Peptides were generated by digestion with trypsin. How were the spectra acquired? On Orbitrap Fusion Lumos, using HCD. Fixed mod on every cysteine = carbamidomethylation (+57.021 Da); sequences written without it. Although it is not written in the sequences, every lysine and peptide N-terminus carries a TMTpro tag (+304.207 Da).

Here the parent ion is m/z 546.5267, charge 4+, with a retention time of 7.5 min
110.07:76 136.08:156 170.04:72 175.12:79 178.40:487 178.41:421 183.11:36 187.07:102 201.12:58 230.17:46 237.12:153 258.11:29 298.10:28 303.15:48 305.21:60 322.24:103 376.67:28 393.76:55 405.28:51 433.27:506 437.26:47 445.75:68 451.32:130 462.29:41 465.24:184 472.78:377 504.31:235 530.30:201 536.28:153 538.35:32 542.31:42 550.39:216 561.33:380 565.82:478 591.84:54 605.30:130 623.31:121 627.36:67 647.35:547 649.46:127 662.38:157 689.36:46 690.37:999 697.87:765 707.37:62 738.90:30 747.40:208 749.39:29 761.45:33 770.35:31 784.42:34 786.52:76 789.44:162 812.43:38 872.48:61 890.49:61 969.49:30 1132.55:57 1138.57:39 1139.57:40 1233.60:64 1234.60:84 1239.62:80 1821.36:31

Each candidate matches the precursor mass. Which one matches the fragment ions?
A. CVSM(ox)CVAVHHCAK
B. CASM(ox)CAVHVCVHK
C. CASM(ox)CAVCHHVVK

CASM(ox)CAVCHHVVK, listed as C. Matched b and y ions by option: 2 for A, 9 for B and 14 for C.

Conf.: near certain, 99%
Explained peaks: 550.39 y_2, 465.24 b_1, 536.28 b_2, 605.30 b_3-H2O, 451.32 y_1, 649.46 y_3, 623.31 b_3, 786.52 y_4, 110.07 imm H, 627.36 y_8²⁺, 707.37 y_9²⁺, 305.21 intact tag, 393.76 y_4²⁺, 591.84 y_7²⁺, 542.31 y_6²⁺, 462.29 y_5²⁺, 770.35 b_4